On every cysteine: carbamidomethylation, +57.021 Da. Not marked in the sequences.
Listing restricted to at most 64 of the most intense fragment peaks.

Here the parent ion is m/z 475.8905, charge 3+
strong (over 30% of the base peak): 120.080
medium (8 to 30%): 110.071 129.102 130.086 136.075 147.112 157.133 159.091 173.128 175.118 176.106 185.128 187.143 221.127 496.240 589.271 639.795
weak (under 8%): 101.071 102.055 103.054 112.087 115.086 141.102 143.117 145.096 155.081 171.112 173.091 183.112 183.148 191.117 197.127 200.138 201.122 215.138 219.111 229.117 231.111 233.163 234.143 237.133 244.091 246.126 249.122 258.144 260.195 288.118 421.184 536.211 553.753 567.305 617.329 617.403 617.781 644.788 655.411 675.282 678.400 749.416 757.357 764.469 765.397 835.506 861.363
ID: FTADLWRDMDR
Confidence: confident
Molecular formula: C62H92N18O19S
Calculated monoisotopic mass: 1424.6507 Da
Precursor error: -0.7 ppm
Species: Sparus aurata
Neutral mass: 1424.650 Da
Residues the ladder does not order: L5-R7, M9-D10
Fragment annotation: 175.118: y1, 421.184: y3, 536.211: y4, 496.240: y7 2+, 553.753: y8 2+, 589.271: y9 2+, 639.795: y10 2+, 249.122: b2, 675.282: y5-NH3, 861.363: y6-NH3, 231.111: b2-H2O, 221.127: a2, 145.096: internal TA-CO, 155.081: internal TA-H2O, 173.091: internal TA, 201.122: internal DL-CO, 229.117: internal DL, 288.118: internal TAD, 112.087: imm. R-NH3, 120.080: imm. F, 159.091: imm. W

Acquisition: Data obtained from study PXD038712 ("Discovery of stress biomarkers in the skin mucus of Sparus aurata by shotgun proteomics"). The biological source of the sample is Sparus aurata. The sample: material: skin mucus; treatment: hypoxia. The proteins were cleaved with trypsin. Acquired on Q Exactive.